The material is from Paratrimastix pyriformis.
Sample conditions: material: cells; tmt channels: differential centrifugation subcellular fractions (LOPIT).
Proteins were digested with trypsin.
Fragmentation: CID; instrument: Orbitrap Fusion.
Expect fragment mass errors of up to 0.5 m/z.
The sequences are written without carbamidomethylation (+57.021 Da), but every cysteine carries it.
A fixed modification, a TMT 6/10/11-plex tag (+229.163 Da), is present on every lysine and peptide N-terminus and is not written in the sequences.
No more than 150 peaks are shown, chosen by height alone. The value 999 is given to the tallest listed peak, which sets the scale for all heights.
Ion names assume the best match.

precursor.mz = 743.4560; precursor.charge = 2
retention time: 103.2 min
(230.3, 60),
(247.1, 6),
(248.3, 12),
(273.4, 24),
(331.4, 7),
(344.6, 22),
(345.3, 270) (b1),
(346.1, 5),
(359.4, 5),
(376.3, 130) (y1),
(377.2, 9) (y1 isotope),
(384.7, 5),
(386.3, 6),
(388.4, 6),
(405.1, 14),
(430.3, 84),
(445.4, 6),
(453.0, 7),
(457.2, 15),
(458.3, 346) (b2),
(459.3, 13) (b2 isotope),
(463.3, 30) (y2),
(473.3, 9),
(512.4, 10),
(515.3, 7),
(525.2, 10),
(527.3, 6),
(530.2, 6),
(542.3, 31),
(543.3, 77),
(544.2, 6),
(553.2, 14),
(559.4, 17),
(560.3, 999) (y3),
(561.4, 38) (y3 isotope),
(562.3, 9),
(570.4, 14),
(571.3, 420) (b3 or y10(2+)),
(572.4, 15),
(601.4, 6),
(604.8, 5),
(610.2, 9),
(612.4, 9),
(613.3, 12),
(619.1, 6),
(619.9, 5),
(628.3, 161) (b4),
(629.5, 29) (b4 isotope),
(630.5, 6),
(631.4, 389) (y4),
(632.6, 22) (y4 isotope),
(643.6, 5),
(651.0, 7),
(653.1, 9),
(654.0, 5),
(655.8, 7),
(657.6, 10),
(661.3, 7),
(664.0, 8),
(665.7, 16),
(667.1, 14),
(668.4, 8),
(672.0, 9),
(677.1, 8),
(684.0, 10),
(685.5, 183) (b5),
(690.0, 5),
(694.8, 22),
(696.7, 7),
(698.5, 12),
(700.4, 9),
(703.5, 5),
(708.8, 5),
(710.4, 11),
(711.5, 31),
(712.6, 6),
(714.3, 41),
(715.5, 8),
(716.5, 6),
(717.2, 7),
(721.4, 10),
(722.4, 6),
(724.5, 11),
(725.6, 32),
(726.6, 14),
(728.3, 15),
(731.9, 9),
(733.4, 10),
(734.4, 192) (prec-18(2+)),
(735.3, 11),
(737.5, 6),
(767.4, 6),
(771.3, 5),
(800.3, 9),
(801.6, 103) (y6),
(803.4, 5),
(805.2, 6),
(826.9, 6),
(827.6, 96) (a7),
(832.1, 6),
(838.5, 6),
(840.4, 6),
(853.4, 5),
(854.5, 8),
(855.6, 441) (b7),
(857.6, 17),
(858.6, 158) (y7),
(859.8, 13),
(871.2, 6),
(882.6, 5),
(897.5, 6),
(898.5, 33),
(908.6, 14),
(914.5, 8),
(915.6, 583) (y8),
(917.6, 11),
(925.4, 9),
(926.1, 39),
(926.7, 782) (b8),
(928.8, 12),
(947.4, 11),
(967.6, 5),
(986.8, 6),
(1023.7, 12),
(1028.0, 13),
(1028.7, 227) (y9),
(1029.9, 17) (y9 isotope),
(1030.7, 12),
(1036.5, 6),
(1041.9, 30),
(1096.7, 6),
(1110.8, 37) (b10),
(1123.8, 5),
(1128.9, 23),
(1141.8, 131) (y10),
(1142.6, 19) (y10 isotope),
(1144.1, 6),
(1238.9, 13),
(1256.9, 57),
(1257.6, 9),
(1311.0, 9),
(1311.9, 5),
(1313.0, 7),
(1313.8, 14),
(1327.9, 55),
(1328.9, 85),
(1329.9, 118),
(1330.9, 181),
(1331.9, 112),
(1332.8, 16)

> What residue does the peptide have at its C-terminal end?
K, that is, lysine.

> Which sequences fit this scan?
DLLGGGLAPSK
How sure: 99%
Alternatives: none